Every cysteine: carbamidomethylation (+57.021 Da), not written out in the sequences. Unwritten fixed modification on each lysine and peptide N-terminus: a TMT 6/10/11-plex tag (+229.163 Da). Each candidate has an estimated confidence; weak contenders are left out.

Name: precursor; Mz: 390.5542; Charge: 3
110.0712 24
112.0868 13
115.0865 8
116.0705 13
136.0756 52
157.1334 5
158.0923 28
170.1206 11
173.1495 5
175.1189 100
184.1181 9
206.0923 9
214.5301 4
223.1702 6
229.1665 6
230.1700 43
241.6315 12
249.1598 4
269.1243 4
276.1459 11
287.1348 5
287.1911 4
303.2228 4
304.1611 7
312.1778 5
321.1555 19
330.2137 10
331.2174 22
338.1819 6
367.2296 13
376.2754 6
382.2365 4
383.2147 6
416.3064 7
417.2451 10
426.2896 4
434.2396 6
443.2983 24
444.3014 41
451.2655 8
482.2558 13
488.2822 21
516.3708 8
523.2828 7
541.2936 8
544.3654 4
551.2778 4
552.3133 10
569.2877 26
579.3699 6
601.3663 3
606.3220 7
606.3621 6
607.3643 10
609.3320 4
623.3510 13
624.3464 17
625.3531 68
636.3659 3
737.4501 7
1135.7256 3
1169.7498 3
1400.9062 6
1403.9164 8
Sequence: HDSLAIER, 99%
Matched intensity: 41%
Bonds covered: 7 of 7
Organism: Homo sapiens
Cleavage: one end was not made by the enzyme
Order not fixed by the main ion series: none
Assigned peaks: 175.12 y1; 304.16 y2; 417.25 y3; 488.28 y4; 601.37 y5; 367.23 b1; 184.12 b1^2; 482.26 b2; 241.63 b2^2; 569.29 b3; 158.09 y1-17; 287.13 y2-17; 551.28 b3-18; 276.15 b3-18^2; 541.29 a3; 110.07 Imm-H; 112.09 Imm-R-17; 230.17 cleaved tag

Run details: The sample material stems from Homo sapiens. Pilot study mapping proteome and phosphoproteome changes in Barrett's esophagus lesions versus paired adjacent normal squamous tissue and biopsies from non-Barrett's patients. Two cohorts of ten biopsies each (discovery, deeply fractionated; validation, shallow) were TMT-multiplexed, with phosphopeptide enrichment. The sample: material: esophageal biopsy; multiplexed: Barrett's esophagus, paired adjacent normal and non-Barrett's control biopsies. Protease used: trypsin. The instrument in this experiment was Q Exactive HF-X. Peaks come from MaxQuant's processed lists, in which most multiply charged fragments are given as 1+.